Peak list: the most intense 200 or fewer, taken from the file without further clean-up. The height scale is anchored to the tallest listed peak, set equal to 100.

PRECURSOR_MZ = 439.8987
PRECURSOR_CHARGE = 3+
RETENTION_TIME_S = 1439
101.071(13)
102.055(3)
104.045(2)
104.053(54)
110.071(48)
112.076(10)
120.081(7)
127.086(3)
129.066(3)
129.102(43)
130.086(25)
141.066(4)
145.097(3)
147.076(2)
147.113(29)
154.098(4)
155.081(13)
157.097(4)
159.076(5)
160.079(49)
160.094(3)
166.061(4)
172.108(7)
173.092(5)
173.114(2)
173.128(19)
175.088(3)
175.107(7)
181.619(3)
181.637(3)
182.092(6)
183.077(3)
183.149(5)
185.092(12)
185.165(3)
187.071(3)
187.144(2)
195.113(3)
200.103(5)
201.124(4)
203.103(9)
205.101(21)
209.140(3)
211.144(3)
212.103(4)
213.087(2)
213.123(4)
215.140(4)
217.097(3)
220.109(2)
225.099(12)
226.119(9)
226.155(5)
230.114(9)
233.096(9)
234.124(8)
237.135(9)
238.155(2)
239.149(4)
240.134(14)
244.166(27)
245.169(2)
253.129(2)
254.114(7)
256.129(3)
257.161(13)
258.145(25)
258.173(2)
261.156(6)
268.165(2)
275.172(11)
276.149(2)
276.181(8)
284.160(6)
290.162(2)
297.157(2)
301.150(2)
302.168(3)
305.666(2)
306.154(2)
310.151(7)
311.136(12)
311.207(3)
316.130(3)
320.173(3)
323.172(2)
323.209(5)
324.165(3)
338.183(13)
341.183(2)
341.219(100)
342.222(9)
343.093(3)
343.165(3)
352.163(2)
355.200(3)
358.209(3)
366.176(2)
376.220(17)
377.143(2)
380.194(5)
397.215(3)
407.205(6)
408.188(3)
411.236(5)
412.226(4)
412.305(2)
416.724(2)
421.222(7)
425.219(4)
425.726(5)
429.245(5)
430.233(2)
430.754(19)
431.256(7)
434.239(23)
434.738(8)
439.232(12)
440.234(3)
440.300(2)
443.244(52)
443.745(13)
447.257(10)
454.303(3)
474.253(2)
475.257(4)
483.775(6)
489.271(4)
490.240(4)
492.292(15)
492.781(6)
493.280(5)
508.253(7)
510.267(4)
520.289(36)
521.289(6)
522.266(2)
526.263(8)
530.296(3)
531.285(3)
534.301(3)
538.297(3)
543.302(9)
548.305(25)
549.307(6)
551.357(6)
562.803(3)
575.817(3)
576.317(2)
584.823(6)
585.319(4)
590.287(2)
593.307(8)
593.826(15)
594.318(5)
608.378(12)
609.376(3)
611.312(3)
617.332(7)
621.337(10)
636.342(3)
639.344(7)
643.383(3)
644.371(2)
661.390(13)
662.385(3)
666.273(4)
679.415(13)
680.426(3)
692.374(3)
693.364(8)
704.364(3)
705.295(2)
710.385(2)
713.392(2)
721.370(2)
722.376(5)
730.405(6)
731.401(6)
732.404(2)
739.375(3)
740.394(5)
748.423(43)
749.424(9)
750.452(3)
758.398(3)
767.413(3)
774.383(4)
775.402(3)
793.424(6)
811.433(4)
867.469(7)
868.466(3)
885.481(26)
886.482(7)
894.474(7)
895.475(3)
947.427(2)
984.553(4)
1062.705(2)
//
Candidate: MTTVHSITATQK, high, 99%
Modifications: none
Calculated mass: 1316.6758 Da
Mass error: -1.2 ppm
Matched intensity: 43%
Order taken from the database: none
Fragment matches: 147.113 y1, 275.172 y2, 376.220 y3, 447.257 y4, 548.305 y5, 661.390 y6, 748.423 y7, 885.481 y8, 443.244 y8(2+), 984.553 y9, 492.781 y9(2+), 543.302 y10(2+), 593.826 y11(2+), 233.096 b2, 522.266 b10(2+), 129.102 y1-18, 130.086 y1-17, 257.161 y2-18, 258.145 y2-17, 358.209 y3-18, 429.245 y4-18, 430.233 y4-17, 530.296 y5-18, 643.383 y6-18, 730.405 y7-18, 867.469 y8-18, 434.239 y8-18(2+), 483.775 y9-18(2+), 534.301 y10-18(2+), 584.823 y11-18(2+), 316.130 b3-18, 205.101 a2, 301.150 internal ATQ, 320.173 internal TVH-18, 324.165 internal VHS, 338.183 internal TVH, 425.219 internal TVHS, 439.232 internal TTVH, 101.071 immonium Q, 104.053 immonium M, 110.071 immonium H, 434.738 y8-18(2+) 13C, 440.234 internal TTVH 13C, 443.745 y8(2+) 13C, 493.280 y9(2+) 13C, 549.307 y5 13C, 749.424 y7 13C, 868.466 y8-18 13C, 886.482 y8 13C

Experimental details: Biological source: Arabidopsis thaliana. Experimental condition: genotype: DCS3 overexpression (HA tag); treatment: immunoprecipitation bait DCS3 (HA tag). Protease for the digest: trypsin. The instrument was Orbitrap Fusion, and the fragmentation method was HCD.